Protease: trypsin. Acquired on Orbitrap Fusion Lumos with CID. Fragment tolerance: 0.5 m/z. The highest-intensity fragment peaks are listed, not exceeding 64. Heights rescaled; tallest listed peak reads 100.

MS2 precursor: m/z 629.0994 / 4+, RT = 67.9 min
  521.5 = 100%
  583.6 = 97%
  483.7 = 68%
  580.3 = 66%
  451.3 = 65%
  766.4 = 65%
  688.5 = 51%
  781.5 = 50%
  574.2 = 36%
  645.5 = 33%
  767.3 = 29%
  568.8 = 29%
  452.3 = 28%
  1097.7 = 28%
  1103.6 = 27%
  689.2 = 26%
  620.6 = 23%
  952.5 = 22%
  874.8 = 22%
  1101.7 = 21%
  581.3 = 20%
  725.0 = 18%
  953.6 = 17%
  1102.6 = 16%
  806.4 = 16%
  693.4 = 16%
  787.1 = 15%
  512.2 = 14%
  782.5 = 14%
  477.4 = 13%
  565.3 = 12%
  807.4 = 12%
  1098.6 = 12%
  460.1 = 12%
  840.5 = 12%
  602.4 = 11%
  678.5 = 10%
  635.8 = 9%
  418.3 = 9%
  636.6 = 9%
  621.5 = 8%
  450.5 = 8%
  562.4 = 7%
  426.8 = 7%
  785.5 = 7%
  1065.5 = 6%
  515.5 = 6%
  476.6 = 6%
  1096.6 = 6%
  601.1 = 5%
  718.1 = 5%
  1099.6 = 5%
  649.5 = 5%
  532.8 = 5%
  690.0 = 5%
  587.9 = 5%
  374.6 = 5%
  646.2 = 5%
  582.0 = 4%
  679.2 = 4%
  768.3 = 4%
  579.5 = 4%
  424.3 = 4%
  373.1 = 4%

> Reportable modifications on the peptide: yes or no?
Yes. Reportable: a TMTpro tag on the N-terminus, a TMTpro tag on K1 and a TMTpro tag on K12.

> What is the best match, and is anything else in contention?
[+304.2071]-K[+304.2071]DWSDHALWWEK[+304.2071]
Confidence: 0.99

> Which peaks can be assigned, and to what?
521.5 = b8+++, 583.6 = b9+++, 483.7 = b7+++, 580.3 = y2, 451.3 = y1, 766.4 = y3, 688.5 = b11+++, 781.5 = b8++, 645.5 = b10+++, 767.3 = y3 iso1, 568.8 = y6++, 1097.7 = a4, 952.5 = y4, 874.8 = b9++, 581.3 = y2 iso1, 725.0 = b7++, 953.6 = y4 iso1, 460.1 = b6+++, 562.4 = y2-H2O, 426.8 = b2++, 1065.5 = y5

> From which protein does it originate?
Fermitin family homolog 2 (FERMT2, Q96AC1), residues 56 to 67.

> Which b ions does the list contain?
b2, b6, b7, b8, b9, b10 and b11.

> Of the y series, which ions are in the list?
y1, y2, y3, y4, y5 and y6.